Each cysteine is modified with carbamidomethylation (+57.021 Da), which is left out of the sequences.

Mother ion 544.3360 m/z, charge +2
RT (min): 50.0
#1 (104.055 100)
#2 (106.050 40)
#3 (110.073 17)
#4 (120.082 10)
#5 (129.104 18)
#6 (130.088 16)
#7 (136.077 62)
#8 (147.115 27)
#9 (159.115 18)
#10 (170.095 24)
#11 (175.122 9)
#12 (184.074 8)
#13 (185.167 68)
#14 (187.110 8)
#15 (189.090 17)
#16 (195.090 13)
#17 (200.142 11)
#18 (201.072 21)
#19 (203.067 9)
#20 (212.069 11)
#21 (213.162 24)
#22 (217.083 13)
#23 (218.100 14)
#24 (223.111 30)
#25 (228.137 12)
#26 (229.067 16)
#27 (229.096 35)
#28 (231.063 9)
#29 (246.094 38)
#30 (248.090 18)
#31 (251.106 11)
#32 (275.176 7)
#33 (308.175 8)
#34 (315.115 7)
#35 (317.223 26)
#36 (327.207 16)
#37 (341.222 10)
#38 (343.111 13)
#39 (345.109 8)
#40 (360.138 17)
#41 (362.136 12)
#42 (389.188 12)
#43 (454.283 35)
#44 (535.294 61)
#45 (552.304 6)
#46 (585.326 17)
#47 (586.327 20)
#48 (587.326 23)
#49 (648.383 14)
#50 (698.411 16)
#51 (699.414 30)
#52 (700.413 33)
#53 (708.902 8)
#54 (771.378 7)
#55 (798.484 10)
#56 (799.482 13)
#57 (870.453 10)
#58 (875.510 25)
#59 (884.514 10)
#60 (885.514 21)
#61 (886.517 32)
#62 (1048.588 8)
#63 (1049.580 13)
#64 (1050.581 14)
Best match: VINLLPYQK (prob. 99%)
Modified residues: none
Formula: C52H86N12O13
Calculated mass: 1086.6437 Da
Mass error: +12.6 ppm
Protein match: Cation-translocating P-type ATPase (RAK27_15410, A0AAW9K943)
Protein positions: 312-320
Species: Carnobacterium maltaromaticum
Measured neutral mass: 1086.657 Da
Residues whose order the peaks leave open: V1-I2, P6-Y7
Assignments: [(129.104, "y1-H2O"), (130.088, "y1-NH3"), (136.077, "immonium Y"), (147.115, "y1"), (185.167, "a2"), (213.162, "b2"), (275.176, "y2"), (327.207, "b3"), (341.222, "INL internal"), (389.188, "PYQ internal"), (535.294, "y4"), (648.383, "y5"), (875.510, "y7")]

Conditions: Sample details: material: bacterial cells; medium: meat simulation medium; time: exponential growth phase. Digested with trypsin. How were the spectra acquired? On Q Exactive HF-X, using HCD.